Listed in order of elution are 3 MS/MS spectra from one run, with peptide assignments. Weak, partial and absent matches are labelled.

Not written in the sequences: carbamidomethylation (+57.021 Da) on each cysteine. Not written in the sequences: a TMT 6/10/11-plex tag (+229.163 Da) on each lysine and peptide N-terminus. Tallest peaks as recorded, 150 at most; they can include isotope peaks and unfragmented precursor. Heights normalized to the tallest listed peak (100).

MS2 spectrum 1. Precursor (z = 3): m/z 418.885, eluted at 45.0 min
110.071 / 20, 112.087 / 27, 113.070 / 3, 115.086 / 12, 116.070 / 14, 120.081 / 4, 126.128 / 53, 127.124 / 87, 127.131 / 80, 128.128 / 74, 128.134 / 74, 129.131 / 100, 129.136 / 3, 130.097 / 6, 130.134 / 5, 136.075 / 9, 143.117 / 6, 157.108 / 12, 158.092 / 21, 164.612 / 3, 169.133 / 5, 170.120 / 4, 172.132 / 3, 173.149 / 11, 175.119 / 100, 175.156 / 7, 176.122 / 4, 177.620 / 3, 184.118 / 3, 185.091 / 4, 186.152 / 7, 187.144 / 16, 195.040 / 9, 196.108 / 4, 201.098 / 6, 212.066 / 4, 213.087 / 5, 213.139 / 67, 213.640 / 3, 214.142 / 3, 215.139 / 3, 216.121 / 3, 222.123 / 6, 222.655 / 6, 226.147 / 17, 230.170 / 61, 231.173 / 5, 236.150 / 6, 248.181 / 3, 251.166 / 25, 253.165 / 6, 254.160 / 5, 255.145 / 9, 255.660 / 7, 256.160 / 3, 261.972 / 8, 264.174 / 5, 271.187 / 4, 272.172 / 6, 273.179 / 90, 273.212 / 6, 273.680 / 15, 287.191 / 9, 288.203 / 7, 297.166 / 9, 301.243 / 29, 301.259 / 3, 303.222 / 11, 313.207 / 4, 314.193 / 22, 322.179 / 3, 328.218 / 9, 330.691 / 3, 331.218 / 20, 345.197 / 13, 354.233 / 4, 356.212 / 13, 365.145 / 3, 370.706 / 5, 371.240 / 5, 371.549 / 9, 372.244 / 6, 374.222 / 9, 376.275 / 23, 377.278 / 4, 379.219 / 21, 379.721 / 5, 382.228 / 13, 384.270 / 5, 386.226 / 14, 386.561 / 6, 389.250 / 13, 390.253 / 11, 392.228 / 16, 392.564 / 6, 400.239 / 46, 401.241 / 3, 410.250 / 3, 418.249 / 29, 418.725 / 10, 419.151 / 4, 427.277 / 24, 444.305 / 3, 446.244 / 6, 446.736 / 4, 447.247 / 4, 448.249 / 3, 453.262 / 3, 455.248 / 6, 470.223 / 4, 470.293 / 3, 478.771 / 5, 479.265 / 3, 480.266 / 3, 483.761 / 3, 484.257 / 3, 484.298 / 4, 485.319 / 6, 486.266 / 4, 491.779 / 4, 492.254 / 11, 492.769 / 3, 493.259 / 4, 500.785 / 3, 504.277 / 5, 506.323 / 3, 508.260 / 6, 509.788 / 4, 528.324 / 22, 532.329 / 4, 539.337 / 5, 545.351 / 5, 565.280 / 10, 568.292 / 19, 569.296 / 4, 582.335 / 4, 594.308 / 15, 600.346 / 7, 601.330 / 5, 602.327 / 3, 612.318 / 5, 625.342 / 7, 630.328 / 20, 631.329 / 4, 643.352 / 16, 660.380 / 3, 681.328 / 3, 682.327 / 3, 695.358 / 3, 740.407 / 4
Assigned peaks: y1 at 175.119; y3 at 444.305; y3++ at 222.655; y4 at 545.351; y4++ at 273.179; y5 at 660.380; y5++ at 330.691; y6++ at 379.219; b1 at 331.218; y1-H2O at 157.108; y1-NH3 at 158.092; y2-H2O at 313.207; y2-NH3 at 314.193; y3-NH3 at 427.277; y4-NH3 at 528.324; y4-H2O++ at 264.174; y5-NH3 at 643.352; y5-NH3++ at 322.179; y6-NH3 at 740.407; y6-NH3++ at 370.706; b2-H3PO4 at 400.239; b4-H3PO4 at 612.318; b7-H3PO4++ at 491.779; a1 at 303.222; a2 at 470.223; p-H3PO4+++ at 386.226; internal-TLR at 371.240; internal-DTLR at 486.266; imm R-NH3 at 112.087; cleaved tag at 230.170; reporter ion at 126.128; reporter ion at 127.124; reporter ion at 127.131; reporter ion at 128.128; reporter ion at 128.134; reporter ion at 129.131; reporter ion at 129.136; reporter ion at 130.134; y1 iso1 at 176.122; cleaved tag iso1 at 231.173; y4++ iso1 at 273.680; y6++ iso1 at 379.721; p-H3PO4+++ iso1 at 386.561; b2-H3PO4 iso1 at 401.241
Suggested sequence: TS[+79.9663]PDTLRR
How sure: 55%
Lower-ranked matches: T[+79.9663]SPDTLRR (confidence 40%)

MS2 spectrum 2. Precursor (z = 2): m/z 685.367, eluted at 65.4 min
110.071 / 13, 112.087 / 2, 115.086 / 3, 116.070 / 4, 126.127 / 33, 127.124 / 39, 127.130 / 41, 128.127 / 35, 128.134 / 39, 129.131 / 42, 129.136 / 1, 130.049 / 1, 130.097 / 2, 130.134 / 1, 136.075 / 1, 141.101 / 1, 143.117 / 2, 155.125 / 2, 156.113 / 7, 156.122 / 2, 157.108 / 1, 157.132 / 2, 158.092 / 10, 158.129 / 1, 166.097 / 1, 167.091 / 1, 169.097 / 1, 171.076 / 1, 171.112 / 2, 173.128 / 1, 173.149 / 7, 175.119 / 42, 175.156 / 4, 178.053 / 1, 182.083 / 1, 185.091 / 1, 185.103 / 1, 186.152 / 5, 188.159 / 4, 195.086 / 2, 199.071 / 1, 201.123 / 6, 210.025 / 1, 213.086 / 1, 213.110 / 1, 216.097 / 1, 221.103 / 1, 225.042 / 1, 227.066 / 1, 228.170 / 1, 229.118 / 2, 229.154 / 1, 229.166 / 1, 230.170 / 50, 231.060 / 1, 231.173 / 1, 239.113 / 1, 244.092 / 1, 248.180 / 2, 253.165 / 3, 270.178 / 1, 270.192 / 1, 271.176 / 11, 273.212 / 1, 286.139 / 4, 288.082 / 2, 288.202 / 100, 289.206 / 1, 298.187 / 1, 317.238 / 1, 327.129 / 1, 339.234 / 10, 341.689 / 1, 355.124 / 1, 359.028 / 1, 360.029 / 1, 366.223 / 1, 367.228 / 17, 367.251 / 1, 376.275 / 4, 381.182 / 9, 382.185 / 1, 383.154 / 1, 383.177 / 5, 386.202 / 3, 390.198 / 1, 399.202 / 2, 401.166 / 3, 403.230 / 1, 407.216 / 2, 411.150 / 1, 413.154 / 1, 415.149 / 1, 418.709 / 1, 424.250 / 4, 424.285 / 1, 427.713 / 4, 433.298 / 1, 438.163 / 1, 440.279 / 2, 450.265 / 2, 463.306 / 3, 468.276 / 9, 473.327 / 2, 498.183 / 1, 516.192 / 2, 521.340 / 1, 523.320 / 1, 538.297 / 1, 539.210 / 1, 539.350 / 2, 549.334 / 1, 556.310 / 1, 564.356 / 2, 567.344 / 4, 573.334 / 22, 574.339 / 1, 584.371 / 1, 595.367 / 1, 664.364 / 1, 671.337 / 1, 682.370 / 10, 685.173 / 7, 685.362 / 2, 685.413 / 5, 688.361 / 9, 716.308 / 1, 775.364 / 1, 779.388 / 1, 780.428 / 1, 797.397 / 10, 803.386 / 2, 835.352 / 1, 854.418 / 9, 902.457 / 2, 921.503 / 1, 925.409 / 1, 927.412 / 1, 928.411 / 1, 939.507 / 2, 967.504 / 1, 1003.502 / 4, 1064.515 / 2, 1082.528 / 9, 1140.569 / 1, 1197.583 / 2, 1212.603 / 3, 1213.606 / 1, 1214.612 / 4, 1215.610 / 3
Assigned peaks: y1 at 175.119; y2 at 288.202; y3 at 403.230; y5 at 573.334; y6 at 688.361; y7 at 803.386; y8 at 902.457; y9 at 1003.502; b1 at 367.228; b2 at 468.276; b3 at 567.344; b4 at 682.370; b5 at 797.397; b5++ at 399.202; b6 at 854.418; b6++ at 427.713; b7 at 967.504; b8 at 1082.528; y1-H2O at 157.108; y1-NH3 at 158.092; y2-H2O at 270.192; y2-NH3 at 271.176; y3-NH3 at 386.202; y5-NH3 at 556.310; y6-NH3 at 671.337; b2-H2O at 450.265; b3-H2O at 549.334; b4-H2O at 664.364; b5-H2O at 779.388; b5-H2O++ at 390.198; b6-H2O++ at 418.709; b8-H2O at 1064.515; a1 at 339.234; a2 at 440.279; a3 at 539.350; a7 at 939.507; p++ at 685.362; internal-GL-CO at 143.117; internal-GL at 171.112; internal-TV-CO at 173.128; internal-TV at 201.123; internal-LD at 229.118; internal-DD at 231.060; internal-DGL at 286.139; internal-DDG at 288.082; internal-DDGL at 401.166; imm H at 110.071; imm R-NH3 at 112.087; cleaved tag at 230.170; reporter ion at 126.127; reporter ion at 127.124; reporter ion at 127.130; reporter ion at 128.127; reporter ion at 128.134; reporter ion at 129.131; reporter ion at 129.136; reporter ion at 130.134; cleaved tag iso1 at 231.173; y2 iso1 at 289.206; y5 iso1 at 574.339
Suggested sequence: HTVDDGLDIR
How sure: 99%

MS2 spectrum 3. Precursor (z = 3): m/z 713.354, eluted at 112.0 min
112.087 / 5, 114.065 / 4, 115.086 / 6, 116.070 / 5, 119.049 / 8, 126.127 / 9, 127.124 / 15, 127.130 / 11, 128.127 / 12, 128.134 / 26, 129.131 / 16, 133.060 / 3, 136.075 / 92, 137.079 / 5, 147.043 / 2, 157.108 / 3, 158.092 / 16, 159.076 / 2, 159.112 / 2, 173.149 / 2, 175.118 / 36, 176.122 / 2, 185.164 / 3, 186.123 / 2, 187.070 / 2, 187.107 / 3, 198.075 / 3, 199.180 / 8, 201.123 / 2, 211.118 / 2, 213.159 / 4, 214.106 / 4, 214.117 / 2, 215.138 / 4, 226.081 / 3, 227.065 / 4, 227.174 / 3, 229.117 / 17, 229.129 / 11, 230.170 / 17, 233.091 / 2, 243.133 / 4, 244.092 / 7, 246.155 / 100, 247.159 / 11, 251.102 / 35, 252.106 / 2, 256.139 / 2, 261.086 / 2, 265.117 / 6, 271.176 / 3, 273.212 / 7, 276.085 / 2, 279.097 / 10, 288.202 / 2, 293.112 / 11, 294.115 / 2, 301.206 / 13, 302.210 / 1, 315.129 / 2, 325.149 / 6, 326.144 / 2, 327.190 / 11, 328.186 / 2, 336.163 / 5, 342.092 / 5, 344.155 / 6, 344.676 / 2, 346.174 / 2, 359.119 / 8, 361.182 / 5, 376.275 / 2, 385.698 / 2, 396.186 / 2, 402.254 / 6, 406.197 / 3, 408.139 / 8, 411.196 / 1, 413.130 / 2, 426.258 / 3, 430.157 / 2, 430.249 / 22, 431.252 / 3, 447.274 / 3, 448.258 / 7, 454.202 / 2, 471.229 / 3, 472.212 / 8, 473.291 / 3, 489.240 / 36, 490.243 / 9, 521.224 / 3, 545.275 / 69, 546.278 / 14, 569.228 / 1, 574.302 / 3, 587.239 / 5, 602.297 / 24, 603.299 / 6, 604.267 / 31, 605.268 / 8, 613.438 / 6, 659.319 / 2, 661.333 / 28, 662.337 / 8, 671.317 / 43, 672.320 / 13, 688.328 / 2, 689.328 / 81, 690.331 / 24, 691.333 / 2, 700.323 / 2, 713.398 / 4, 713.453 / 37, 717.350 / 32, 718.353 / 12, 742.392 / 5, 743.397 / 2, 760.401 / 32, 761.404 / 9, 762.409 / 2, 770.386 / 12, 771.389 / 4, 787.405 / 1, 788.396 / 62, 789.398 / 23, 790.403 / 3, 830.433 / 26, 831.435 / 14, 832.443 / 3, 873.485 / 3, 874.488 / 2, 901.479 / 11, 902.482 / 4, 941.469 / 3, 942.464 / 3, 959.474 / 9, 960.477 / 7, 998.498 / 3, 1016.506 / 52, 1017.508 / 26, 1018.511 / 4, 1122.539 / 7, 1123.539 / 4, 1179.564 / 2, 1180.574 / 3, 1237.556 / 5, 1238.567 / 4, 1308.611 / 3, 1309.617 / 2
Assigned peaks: y1 at 175.118; y2 at 246.155; y3 at 361.182; y4 at 489.240; y5 at 604.267; y6 at 717.350; y7 at 830.433; y8 at 959.474; y9 at 1122.539; y10 at 1237.556; b1 at 301.206; b2 at 430.249; b3 at 545.275; b4 at 602.297; b5 at 689.328; b6 at 788.396; b7 at 901.479; b8 at 1016.506; b9 at 1179.564; b10 at 1308.611; y1-H2O at 157.108; y1-NH3 at 158.092; y2-NH3 at 229.129; y3-NH3 at 344.155; y4-H2O at 471.229; y4-NH3 at 472.212; y5-NH3 at 587.239; y6-NH3 at 700.323; y8-H2O at 941.469; b5-H2O at 671.317; b6-H2O at 770.386; b8-H2O at 998.498; a1 at 273.212; a2 at 402.254; a4 at 574.302; a5 at 661.333; a6 at 760.401; a7 at 873.485; internal-DA-CO at 159.076; internal-SV-CO at 159.112; internal-VI-CO at 185.164; internal-DA at 187.070; internal-SV at 187.107; internal-LI-CO at 199.180; internal-ID-CO at 201.123; internal-VI at 213.159; internal-EL-CO at 215.138; internal-LI at 227.174; internal-ID at 229.117; internal-EL at 243.133; internal-DQ at 244.092; internal-DY-CO at 251.102; internal-YE-CO at 265.117; internal-DY at 279.097; internal-YE at 293.112; internal-QDA at 315.129; internal-VID at 328.186; internal-DQD at 359.119; internal-YEL at 406.197; internal-DYE at 408.139; internal-DQDA at 430.157; internal-IDYE at 521.224; imm R-NH3 at 112.087; imm Y at 136.075; cleaved tag at 230.170; reporter ion at 126.127; reporter ion at 127.124; reporter ion at 127.130; reporter ion at 128.127; reporter ion at 128.134; reporter ion at 129.131; imm Y iso1 at 137.079; y1 iso1 at 176.122; y2 iso1 at 247.159; internal-DY-CO iso1 at 252.106; internal-YE iso1 at 294.115; b1 iso1 at 302.210; b2 iso1 at 431.252; y4 iso1 at 490.243; b3 iso1 at 546.278; b4 iso1 at 603.299; y5 iso1 at 605.268; a5 iso1 at 662.337; b5-H2O iso1 at 672.320; b5 iso1 at 690.331; b5 iso2 at 691.333; y6 iso1 at 718.353; a6 iso1 at 761.404; a6 iso2 at 762.409; b6-H2O iso1 at 771.389; b6 iso1 at 789.398; b6 iso2 at 790.403; y7 iso1 at 831.435; y7 iso2 at 832.443; a7 iso1 at 874.488; b7 iso1 at 902.482; y8-H2O iso1 at 942.464; y8 iso1 at 960.477; b8 iso1 at 1017.508; b8 iso2 at 1018.511; y9 iso1 at 1123.539; b9 iso1 at 1180.574; y10 iso1 at 1238.567; b10 iso1 at 1309.617
Suggested sequence: AEDGSVIDYELIDQDAR
How sure: 99%

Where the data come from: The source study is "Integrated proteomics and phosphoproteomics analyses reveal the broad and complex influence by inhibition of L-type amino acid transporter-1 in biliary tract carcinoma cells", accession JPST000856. Organism of origin: Homo sapiens. Cells treated with JPH203 for 1 day; proteins digested, TMT-labelled, phosphopeptides enriched by immobilized metal affinity chromatography (IMAC) or whole proteome analysed; fractionated; LC-MS/MS on Q Exactive with MS2-based TMT quantitation. Conditions of this sample: strain: KKU-055; material: biliary tract cancer cells; extract: whole proteome. The protease used was trypsin. Instrument for these spectra: Q Exactive.